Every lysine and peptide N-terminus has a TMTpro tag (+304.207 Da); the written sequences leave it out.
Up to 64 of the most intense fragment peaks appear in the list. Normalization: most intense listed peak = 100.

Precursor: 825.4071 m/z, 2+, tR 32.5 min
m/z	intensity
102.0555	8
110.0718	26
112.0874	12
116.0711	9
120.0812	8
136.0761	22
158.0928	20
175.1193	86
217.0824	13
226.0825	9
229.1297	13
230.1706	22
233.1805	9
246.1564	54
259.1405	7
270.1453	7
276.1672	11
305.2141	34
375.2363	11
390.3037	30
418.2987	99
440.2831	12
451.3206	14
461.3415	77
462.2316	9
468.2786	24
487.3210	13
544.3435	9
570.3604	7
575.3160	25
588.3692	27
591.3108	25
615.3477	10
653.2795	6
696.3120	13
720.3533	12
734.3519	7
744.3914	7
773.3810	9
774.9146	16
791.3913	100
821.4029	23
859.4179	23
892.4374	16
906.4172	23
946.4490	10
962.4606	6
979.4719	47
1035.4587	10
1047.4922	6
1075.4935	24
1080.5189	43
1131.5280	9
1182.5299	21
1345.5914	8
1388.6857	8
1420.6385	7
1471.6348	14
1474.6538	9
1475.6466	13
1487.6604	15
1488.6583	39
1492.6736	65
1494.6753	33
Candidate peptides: {"YFEDSEISEAR": "confident, 99%"}
Modifications: only the fixed ones; Calculated monoisotopic mass: 1648.7905 Da; Precursor mass error: +5.5 ppm; Matched intensity: 41%; Backbone bonds with an ion: 9 of 10; Order not shown by the fragments: S8-E9
Explained peaks:
mz,ion
175.1193,y1+
246.1564,y2+
462.2316,y4+
575.3160,y5+
791.3913,y7+
906.4172,y8+
1035.4587,y9+
1182.5299,y10+
468.2786,b1+
615.3477,b2+
744.3914,b3+
859.4179,b4+
946.4490,b5+
1075.4935,b6+
158.0928,y1-NH3+
229.1297,y2-NH3+
773.3810,y7-H2O+
440.2831,a1+
1047.4922,a6+
102.0555,imm. E
112.0874,imm. R-NH3
120.0812,imm. F
136.0761,imm. Y
305.2141,tag ion

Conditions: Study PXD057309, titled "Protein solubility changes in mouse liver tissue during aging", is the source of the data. Sample origin: Mus musculus. The sample: run type: fraction series; material: liver; fraction: 15. The enzyme used for digestion was trypsin. Precursors were fragmented using HCD; instrument: Orbitrap Exploris 480.